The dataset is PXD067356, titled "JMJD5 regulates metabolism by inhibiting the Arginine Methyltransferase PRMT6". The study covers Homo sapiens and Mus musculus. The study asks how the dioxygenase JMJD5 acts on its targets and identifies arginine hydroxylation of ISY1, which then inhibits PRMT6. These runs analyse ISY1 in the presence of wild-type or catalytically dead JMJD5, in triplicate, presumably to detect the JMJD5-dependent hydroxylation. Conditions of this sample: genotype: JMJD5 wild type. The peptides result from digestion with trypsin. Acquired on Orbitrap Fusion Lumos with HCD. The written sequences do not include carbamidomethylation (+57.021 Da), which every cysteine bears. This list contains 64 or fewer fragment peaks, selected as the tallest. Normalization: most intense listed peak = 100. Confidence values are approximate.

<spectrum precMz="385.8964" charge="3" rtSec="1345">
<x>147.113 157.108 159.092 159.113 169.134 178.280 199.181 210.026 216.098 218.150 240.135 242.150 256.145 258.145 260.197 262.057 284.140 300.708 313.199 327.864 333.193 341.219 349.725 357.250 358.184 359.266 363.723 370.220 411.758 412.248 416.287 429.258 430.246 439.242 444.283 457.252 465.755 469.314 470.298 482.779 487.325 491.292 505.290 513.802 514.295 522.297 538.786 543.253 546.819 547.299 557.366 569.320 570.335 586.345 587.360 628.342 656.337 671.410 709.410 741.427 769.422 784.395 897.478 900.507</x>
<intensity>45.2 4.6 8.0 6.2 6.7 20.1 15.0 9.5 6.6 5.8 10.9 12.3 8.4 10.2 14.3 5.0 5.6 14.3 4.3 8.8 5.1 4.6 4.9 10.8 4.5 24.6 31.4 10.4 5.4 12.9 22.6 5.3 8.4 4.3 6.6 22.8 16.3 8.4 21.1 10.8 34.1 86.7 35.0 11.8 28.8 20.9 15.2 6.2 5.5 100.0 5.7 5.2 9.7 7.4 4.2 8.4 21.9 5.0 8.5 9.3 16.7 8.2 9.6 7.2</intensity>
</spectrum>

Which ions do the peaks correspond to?
147.11 y(1), 159.09 imm W, 240.14 internal-GSI-H2O, 258.15 internal-GSI, 313.20 b(3), 333.19 y(2), 363.72 b(7)^2, 370.22 b(4), 412.25 b(8)^2, 429.26 a(5), 430.25 y(3), 439.24 b(5)-H2O, 457.25 b(5), 505.29 b(9)^2, 569.32 y(4)-NH3, 570.34 b(6), 586.35 y(4), 709.41 b(7)-NH3, 900.51 y(8)

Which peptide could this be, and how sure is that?
RVGGSIRPWK (0.99)

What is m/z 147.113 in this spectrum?
The ion y(1) gives the peak at m/z 147.113; it corresponds to the last residue (K), charge 1+.

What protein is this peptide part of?
Rho GTPase-activating protein 21 (ARHGAP21, Q5T5U3, Homo sapiens), residues 950 to 959 (other genes whose proteins hold it: 1).

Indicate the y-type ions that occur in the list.
y1, y2, y3, y4 and y8.

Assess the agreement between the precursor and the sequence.
Referenced to the computed m/z of 385.8964, the error is +0.1 ppm.